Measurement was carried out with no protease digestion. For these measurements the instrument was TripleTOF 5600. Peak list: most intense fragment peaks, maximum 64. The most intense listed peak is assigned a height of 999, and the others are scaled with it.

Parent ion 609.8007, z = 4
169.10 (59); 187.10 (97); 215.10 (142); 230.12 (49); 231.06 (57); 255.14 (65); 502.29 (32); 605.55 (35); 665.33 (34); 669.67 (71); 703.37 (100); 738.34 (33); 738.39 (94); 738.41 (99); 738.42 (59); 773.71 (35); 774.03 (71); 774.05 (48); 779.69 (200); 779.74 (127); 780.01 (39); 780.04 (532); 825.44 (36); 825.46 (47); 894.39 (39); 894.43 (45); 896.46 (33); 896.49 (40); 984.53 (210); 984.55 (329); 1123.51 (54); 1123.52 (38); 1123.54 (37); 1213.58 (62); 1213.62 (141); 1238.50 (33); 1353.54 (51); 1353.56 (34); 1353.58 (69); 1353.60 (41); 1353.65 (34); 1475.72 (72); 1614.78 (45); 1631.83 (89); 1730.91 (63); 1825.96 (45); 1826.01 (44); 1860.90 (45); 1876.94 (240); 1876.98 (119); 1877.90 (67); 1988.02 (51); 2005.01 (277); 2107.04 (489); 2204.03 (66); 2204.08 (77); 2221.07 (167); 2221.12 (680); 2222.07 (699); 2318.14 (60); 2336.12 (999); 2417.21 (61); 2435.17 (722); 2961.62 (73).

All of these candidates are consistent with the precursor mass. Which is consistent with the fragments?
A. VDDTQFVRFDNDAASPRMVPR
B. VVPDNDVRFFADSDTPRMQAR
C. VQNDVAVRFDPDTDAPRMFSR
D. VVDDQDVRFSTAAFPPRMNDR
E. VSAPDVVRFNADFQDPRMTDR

A, VDDTQFVRFDNDAASPRMVPR. The matched b and y ions number 12 for A, 1 for B, 1 for C, 1 for D and 2 for E.

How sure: high, 99%
Explained peaks:
187.10 → a2
215.10 → b2
230.12 → internal AAS
255.14 → y2-NH3
502.29 → y4
605.55 → prec-NH3⁴⁺
738.34 → y13²⁺
738.41 → y6-NH3
779.69 → y20³⁺
825.44 → y7-NH3
896.49 → y8-NH3
984.53 → y9
1213.62 → y11
1475.72 → y13
1614.78 → y14-NH3
1631.83 → y14
1730.91 → y15
1860.90 → y16-NH3
1877.90 → y16
1988.02 → y17-H2O
2107.04 → y18
2204.08 → y19-H2O
2222.07 → y19